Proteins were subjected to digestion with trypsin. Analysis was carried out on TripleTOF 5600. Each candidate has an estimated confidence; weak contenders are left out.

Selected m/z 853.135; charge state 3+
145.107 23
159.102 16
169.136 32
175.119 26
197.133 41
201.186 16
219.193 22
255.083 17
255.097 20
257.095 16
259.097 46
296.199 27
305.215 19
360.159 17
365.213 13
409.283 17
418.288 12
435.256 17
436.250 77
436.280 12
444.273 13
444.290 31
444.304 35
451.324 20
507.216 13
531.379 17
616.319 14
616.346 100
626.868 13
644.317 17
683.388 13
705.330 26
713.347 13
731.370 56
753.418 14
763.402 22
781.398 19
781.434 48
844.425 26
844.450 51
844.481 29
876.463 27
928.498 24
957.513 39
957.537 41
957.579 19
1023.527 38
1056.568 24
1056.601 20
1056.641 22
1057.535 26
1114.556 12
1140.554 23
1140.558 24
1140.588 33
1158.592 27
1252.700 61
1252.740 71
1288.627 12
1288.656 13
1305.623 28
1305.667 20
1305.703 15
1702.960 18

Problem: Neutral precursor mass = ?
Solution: The calculation (m/z − 1.00728) × 3 returns 2556.383 Da.

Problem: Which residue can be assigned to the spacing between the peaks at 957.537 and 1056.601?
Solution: The gap comes to 99.064. The residue that fits is valine (V), residue mass 99.068.

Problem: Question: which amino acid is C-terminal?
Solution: R, that is, arginine.

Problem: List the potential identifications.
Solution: [+304.2054]-MPTFFETFPVVLIDGDGIVR
Match confidence: confident
Alternatives: nothing close

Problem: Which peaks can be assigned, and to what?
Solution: 175.12 y_1, 296.20 int(PVV), 305.22 whole tag, 409.28 int(PVVL), 436.25 b_1, 444.29 y_4, 616.35 y_6, 626.87 y_12^2+, 713.35 y_7-18, 731.37 y_7, 763.40 b_4-18, 781.43 b_4, 844.45 y_8, 928.50 b_5, 957.54 y_9, 1056.60 y_10, 1057.54 b_6, 1140.56 b_7-18, 1158.59 b_7, 1252.74 y_12, 1305.67 b_8

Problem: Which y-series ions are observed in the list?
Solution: y1, y4, y6, y7, y8, y9, y10 and y12.